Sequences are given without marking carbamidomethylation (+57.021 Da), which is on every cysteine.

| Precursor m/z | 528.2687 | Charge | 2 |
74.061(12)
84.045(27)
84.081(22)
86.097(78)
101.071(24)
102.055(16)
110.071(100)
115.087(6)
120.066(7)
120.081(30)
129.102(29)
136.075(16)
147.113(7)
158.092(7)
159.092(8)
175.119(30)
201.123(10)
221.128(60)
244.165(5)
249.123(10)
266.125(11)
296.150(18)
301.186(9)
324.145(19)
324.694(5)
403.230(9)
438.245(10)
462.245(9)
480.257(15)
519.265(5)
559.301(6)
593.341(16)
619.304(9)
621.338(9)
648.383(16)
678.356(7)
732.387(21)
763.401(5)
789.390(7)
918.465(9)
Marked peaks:
74.061 → imm(T)
84.045 → imm(E-H2O)
86.097 → imm(L/I)
102.055 → imm(E)
110.071 → imm(H)
158.092 → y(1)-NH3
159.092 → imm(W)
175.119 → y(1)
296.150 → a(2)
324.145 → b(2)
403.230 → y(3)
519.265 → precursor-H2O^2
619.304 → y(5)
732.387 → y(6)
918.465 → y(7)
Leading candidate: HWITDVER
Confidence in the match: 0.99
Elemental formula: C47H70N14O14 | Error: +3.1 ppm | Intensity explained: 51% | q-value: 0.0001 | Measured neutral mass: 1054.523 Da
Probably mixed in: HQTIIVEDPIHGPK [z=3] - y(1) 147.113, y(2) 244.165, b(2) 266.125, y(3) 301.186, y(4) 438.245, b(4) 480.257, b(5) 593.341, y(6) 648.383

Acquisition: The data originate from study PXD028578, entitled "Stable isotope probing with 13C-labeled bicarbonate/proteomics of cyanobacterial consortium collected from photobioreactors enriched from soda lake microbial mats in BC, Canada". Recorded for this sample: organism: cyanobacterial consortium (Candidatus Phormidium alkaliphilum with heterotrophic bacteria); material: cell pellet; treatment: 13C-bicarbonate (2% 13C); setting: stirred photobioreactor, 16:8 h light:dark. Digestion of the proteins employed trypsin. Fragmentation was carried out by HCD, with Q Exactive as the instrument.